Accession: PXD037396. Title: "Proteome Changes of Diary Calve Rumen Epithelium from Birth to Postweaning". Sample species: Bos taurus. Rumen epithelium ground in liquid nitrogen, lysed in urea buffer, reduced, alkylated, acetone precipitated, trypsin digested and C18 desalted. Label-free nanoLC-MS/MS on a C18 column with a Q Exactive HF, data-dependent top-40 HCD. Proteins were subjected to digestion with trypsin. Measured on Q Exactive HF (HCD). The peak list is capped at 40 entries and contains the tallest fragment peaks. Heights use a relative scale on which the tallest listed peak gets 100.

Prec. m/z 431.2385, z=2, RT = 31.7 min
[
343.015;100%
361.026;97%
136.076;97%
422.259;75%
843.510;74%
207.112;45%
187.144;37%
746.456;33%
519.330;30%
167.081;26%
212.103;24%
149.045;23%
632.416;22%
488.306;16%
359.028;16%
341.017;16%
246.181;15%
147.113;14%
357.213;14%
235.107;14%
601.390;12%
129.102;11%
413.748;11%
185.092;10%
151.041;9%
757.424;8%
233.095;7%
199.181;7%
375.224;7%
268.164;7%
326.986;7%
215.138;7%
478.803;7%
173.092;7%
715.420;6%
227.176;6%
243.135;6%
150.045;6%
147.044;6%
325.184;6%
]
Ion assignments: 147.11 y1 | 246.18 y2 | 375.22 y3 | 488.31 y4 | 601.39 y5 | 129.10 y1-H2O | 357.21 y3-H2O | 233.10 a2
Putative IDs:
* EMLLEVK, probability 90%
PTMs: none | Cleavages seen: 5 of 6 | Neutral mass: 860.462 Da | Order not fixed by the main ion series: E1-M2